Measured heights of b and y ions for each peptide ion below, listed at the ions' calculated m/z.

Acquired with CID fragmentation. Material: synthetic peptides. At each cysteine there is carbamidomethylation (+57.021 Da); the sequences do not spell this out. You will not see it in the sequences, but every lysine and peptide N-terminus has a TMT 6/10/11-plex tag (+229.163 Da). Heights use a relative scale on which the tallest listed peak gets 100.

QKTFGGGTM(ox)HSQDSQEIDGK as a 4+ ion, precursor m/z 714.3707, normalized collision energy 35
1120.5684;8 (y8)
1097.5336;5 (b16++)
1033.0123;7 (b15++)
1020.6243;2 (b5)
1005.5414;11 (y7)
968.9830;3 (b14++)
946.4363;5 (y16++)
925.4670;3 (b13++)
918.5094;8 (y6)
917.9256;2 (y15++)
867.9535;3 (b12++)
827.0690;8 (b19+++)
810.3802;2 (y12++)
808.0618;67 (b18+++)
803.9243;5 (b11++)
790.4508;28 (y5)
769.7195;43 (b17+++)
760.4082;33 (b10++)
736.8625;2 (y11++)
732.0248;100 (b16+++)
691.8788;52 (b9++)
689.0106;49 (b15+++)
680.3161;8 (y17+++)
668.3331;23 (y10++)
661.4082;56 (y4)
646.3244;26 (b14+++)
631.2933;3 (y16+++)
624.8171;10 (y9++)
618.3611;18 (b8++)
617.3138;39 (b13+++)
593.2790;2 (y14+++)
578.9714;13 (b12+++)
574.2719;2 (y13+++)
567.8372;5 (b7++)
560.7878;3 (y8++)
548.3242;64 (y3)
540.5893;3 (y12+++)
539.3265;2 (b6++)
536.2852;15 (b11+++)
510.8158;2 (b5++)
507.2746;7 (b10+++)
503.2744;3 (y7++)
491.5775;3 (y11+++)
482.3050;3 (b4++)
459.7583;2 (y6++)
433.2972;48 (y2)
395.7290;3 (y5++)
376.2757;10 (y1)
331.2077;3 (y4++)

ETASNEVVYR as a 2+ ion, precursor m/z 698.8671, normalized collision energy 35
1222.6154;28 (b9)
1059.5520;65 (b8)
1038.5215;65 (y9)
960.4836;67 (b7)
937.4738;30 (y8)
866.4366;23 (y7)
861.4152;100 (b6)
779.4046;8 (y6)
732.3726;21 (b5)
665.3617;8 (y5)
618.3297;13 (b4)
536.3191;65 (y4)
531.2976;20 (b3)
519.7643;2 (y9++)
460.2605;18 (b2)
437.2507;6 (y3)
359.2128;32 (b1)
338.1823;7 (y2)

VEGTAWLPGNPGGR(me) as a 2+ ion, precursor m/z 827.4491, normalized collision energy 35
1465.7637;3 (b13)
1325.6597;22 (y13)
1254.6680;15 (b10)
1196.6171;29 (y12)
1140.6251;8 (b9)
1139.5956;7 (y11)
1083.6036;1 (b8)
1038.5480;18 (y10)
986.5508;92 (b7)
967.5108;31 (y9)
873.4668;62 (b6)
781.4315;28 (y8)
687.3875;44 (b5)
668.3475;100 (y7)
616.3503;21 (b4)
598.8122;3 (y12++)
571.2947;6 (y6)
515.3027;9 (b3)
514.2732;2 (y5)
458.2812;25 (b2)
400.2303;13 (y4)
329.2386;14 (b1)